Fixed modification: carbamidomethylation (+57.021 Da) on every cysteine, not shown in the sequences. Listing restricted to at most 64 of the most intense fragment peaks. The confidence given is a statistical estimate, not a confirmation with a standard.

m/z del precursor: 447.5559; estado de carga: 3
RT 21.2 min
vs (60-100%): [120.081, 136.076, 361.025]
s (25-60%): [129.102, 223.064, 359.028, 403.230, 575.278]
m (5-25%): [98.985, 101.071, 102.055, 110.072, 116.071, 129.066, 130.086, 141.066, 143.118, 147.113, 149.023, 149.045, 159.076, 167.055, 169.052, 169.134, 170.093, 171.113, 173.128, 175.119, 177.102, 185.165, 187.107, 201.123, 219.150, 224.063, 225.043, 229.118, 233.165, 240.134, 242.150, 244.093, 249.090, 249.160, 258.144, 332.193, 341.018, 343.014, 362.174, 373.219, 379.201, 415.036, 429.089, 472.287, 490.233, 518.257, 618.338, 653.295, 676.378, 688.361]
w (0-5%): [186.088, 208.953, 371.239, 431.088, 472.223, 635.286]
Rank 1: M(+15.99)TIQYLGDAGQK
Conf.: 0.99
Could also be: none found
Molecular formula: C57H93N15O20S
Explained intensity: 38%
Cleavages seen: 9 of 11
Protein match: Exported protein (VSAL_I0428, B6ELQ0)
Protein's organism: Aliivibrio salmonicida
Measured neutral mass: 1339.646 Da
Residues the ladder does not order: M1-T2, G10-Q11
Interpreted peaks: [(136.076, "immonium Y"), (575.278, "y6"), (129.102, "y1-H2O"), (403.230, "y4"), (147.113, "y1"), (249.090, "b2"), (490.233, "b4"), (101.071, "immonium Q"), (362.174, "b3"), (130.086, "y1-NH3"), (653.295, "b5"), (332.193, "y3"), (258.144, "y2-NH3"), (244.093, "internal-GDA"), (688.361, "y7"), (518.257, "y5"), (472.223, "b4-H2O"), (635.286, "b5-H2O")]

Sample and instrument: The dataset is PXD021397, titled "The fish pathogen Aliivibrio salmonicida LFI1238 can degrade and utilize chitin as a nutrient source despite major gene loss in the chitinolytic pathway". Derived from Aliivibrio salmonicida LFI1238. Experimental condition: strain: LFI1238; medium: minimal medium with 1% beta-chitin as sole carbon source; time: mid-exponential phase. Protease: trypsin. Acquired on Q Exactive with HCD.